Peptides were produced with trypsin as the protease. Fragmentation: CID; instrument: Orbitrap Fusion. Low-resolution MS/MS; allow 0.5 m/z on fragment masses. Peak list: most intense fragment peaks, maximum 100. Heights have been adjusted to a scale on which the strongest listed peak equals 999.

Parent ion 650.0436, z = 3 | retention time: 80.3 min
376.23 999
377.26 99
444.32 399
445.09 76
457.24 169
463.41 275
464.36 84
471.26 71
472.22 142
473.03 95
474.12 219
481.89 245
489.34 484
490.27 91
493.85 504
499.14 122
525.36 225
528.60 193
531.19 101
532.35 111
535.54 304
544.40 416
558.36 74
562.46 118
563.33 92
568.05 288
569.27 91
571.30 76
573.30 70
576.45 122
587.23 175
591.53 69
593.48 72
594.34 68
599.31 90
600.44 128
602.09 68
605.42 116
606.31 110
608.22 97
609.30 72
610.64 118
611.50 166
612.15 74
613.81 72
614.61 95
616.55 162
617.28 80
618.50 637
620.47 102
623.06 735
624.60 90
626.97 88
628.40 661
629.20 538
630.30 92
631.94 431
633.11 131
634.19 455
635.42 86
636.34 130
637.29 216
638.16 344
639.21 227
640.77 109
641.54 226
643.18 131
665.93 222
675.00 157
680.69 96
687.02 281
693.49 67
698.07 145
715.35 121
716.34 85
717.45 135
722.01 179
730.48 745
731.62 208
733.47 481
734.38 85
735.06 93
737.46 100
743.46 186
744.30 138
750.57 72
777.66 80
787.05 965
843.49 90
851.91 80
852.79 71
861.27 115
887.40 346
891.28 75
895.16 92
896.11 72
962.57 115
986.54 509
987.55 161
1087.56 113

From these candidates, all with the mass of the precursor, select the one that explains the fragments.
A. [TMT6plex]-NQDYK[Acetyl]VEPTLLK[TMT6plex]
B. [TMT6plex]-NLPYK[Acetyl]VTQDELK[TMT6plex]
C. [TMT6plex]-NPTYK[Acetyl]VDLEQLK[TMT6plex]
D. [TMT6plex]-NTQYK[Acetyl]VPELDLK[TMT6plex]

B, peptide [TMT6plex]-NLPYK[Acetyl]VTQDELK[TMT6plex]. Tally of matched b and y ions: 9 for A, 22 for B, 7 for C and 9 for D.

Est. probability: 99%
Explained peaks: 376.23 = y1 | 787.05 = b11++ | 730.48 = b10++ | 618.50 = y3 | 986.54 = b6 | 493.85 = b6++ | 489.34 = y2 | 733.47 = y4 | 544.40 = b7++ | 444.32 = b5++ | 887.40 = b5 | 481.89 = y6++ | 665.93 = b9++ | 457.24 = b2 | 616.55 = y8++ | 987.55 = b6 13C | 698.07 = y9++ | 717.45 = b4 | 715.35 = y4-H2O | 962.57 = y6 | 1087.56 = b7 | 531.19 = y7++ | 377.26 = y1 13C | 490.27 = y2 13C | 843.49 = y5-H2O | 734.38 = y4 13C | 471.26 = y2-H2O